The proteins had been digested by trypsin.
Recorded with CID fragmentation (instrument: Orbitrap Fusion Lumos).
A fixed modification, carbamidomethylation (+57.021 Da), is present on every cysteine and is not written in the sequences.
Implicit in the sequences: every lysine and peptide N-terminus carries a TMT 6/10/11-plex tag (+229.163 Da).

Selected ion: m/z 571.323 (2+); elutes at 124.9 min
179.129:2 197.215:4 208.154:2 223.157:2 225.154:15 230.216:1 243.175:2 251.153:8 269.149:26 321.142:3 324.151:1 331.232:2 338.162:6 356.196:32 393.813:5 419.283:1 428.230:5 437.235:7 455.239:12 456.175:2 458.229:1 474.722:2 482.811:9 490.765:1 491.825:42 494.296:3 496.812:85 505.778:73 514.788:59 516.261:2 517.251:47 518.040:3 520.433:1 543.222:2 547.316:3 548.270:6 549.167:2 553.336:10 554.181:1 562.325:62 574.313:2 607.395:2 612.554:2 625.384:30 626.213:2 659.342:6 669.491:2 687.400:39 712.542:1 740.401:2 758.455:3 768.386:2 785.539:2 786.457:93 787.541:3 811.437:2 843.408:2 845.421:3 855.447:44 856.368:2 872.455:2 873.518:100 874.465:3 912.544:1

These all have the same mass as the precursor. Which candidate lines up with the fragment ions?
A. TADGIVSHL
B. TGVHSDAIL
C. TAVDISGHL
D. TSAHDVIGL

A fits best. Ion types: b and y; matched: 9 for A, 3 for B, 4 for C and 2 for D.

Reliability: 0.99
Fragment matches:
251.153,y2-H2O
331.232,b1
356.196,y3
437.235,y4-H2O
505.778,b8(2+)
562.325,precursor-H2O(2+)
574.313,b4
625.384,y6
687.400,b5
740.401,y7
786.457,b6
811.437,y8
855.447,b7-H2O
873.518,b7